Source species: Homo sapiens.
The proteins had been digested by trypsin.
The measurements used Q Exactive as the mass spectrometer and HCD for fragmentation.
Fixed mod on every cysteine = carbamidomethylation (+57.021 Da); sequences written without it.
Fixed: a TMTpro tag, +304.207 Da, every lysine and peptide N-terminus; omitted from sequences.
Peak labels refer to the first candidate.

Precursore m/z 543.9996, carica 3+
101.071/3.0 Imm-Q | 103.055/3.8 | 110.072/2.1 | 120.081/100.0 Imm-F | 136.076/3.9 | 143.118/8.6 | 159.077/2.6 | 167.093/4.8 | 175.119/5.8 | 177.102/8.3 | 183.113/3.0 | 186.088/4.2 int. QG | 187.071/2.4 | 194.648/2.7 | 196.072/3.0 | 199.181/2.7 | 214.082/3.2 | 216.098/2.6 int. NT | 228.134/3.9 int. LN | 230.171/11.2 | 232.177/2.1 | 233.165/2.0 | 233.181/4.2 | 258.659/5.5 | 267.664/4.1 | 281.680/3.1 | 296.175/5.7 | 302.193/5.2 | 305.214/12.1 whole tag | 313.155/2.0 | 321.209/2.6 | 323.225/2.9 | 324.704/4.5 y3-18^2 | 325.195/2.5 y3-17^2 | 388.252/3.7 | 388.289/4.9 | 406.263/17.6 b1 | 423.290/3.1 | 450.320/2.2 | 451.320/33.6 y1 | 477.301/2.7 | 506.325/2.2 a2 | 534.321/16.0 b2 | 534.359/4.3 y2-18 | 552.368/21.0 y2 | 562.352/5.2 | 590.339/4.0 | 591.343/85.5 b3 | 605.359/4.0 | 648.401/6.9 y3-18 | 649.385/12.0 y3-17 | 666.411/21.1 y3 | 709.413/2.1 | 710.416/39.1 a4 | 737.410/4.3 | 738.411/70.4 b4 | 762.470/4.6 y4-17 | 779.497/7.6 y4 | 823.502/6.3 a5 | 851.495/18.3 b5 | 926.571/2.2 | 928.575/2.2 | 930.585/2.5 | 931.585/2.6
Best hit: TQGFILNTK (99%)
Precursor error: +1.4 ppm
Matched intensity: 77%
Bonds covered: 8 of 8
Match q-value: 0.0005
Taxon: Homo sapiens
Observed mass: 1628.977 Da
Stretches of unproven order: none